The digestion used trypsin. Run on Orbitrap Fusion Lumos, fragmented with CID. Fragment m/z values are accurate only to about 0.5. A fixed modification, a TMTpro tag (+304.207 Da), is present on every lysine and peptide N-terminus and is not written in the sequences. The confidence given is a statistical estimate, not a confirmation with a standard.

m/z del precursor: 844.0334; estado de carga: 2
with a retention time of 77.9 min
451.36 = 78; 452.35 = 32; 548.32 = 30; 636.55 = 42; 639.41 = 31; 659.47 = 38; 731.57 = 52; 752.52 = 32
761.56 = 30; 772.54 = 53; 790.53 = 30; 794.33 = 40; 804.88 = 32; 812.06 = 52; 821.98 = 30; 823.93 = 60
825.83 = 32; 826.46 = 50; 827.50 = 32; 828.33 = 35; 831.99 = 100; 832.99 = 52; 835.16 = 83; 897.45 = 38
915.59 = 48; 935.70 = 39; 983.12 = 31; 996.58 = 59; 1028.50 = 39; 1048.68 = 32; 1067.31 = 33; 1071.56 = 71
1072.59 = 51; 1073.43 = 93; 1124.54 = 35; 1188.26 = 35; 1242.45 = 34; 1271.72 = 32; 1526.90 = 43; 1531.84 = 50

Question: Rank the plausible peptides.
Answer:
1) QLLLYLTSK (0.99)

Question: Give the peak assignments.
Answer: y1 = 451.36, y3 = 639.41, y4 = 752.52, y5 = 915.59, y6 = 1028.50, b3 = 659.47, b4 = 772.54, b5 = 935.70, b6 = 1048.68, precursor-H2O 2+ = 835.16, y1 isotope = 452.35

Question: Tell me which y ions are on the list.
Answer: y1, y3, y4, y5 and y6.

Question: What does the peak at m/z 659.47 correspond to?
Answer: The ion observed at m/z 659.47 is b3. It represents the first 3 residues (QLL), charge 1+.